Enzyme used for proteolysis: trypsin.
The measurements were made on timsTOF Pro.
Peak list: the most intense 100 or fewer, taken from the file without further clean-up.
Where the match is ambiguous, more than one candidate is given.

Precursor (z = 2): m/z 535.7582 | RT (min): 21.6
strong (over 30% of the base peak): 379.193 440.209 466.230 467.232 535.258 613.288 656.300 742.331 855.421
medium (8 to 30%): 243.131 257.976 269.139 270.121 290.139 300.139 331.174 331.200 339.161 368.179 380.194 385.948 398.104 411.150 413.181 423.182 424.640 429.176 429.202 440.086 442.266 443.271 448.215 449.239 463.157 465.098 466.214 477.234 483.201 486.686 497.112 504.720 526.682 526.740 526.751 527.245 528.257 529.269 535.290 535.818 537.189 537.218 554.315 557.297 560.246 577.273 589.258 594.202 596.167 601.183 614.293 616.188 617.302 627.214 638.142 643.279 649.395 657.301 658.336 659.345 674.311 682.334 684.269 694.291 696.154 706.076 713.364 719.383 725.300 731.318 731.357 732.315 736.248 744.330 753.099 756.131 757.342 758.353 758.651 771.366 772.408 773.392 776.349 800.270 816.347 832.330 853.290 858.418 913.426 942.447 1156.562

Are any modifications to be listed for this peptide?
No modifications to list.

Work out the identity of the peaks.
466.230 (y4+) | 742.331 (y6+ +EF) | 855.421 (y7+ +L) | 942.447 (y8+ +S) | 448.215 (y4-H2O+) | 440.209 (b4-H2O+) | 674.311 (b6-H2O+) | 776.349 (b7-NH3+) | 526.751 (p-H2O++) | 527.245 (p-NH3++) | 477.234 (internal-SLEF) | 467.232 (y4+ isotope)

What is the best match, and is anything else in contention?
QSLEFSTMK (prob. 98%)

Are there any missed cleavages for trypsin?
The peptide contains none.